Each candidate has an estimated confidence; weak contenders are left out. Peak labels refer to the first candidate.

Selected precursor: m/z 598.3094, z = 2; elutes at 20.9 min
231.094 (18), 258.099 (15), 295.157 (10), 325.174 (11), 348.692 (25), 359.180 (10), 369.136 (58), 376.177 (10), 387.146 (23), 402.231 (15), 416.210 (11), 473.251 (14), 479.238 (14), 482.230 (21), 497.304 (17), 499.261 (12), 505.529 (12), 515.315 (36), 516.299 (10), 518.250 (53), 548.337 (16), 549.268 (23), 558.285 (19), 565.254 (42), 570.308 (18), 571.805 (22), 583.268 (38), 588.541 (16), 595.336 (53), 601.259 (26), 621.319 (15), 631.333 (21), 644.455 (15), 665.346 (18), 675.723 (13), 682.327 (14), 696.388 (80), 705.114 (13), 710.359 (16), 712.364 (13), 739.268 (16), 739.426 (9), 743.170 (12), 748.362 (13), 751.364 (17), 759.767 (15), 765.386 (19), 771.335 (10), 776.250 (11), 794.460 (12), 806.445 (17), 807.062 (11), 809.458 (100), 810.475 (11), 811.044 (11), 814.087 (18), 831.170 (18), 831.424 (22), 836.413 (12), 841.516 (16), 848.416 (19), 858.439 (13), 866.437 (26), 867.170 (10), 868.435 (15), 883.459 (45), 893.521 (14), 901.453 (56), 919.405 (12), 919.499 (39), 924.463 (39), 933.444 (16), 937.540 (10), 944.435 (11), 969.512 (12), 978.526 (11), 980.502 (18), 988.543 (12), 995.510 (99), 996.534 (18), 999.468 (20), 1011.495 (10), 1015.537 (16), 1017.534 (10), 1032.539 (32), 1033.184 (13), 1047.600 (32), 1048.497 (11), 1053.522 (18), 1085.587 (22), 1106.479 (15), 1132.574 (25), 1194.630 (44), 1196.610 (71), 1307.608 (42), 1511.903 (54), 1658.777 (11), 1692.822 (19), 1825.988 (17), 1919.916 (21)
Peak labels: y2 +LY = 295.157, y5 +AKT = 595.336, y6 +T = 696.388, y6++ = 348.692, y7 +L = 809.458, y8 +Q = 937.540, b3 +EEQ = 387.146, b5 +LT = 601.259, b8 +AKT = 901.453, y8-H2O = 919.499, b3-H2O = 369.136, b4-H2O = 482.230, b5-H2O = 583.268, b8-H2O = 883.459, b9-H2O = 996.534, b9-NH3++ = 499.261, a2 = 231.094, internal-TAKT = 402.231, y7 isotope = 810.475
Rank 1: EEQLTAKTLY
Assignment confidence: confident, 99%
Other possibilities: none found
PTMs: none; Formula: C53H86N12O19; Precursor error: -7.5 ppm; Intensity explained: 29%; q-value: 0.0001; Source protein: Extended synaptotagmin-1 (ESYT1, Q9BSJ8); Residues: 112-121; Organism: Homo sapiens; Residues the ladder does not order: A6-T8, L9-Y10

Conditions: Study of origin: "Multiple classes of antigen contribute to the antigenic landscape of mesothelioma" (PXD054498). The specimen is from Homo sapiens. Experimental condition: material: pleural effusion cells; clinical group: epithelioid malignant pleural mesothelioma; extract: HLA class I peptides (W6/32 immunoprecipitation). Enzyme field: none; sample not digested. The instrument was Bruker Daltonics timsTOF series.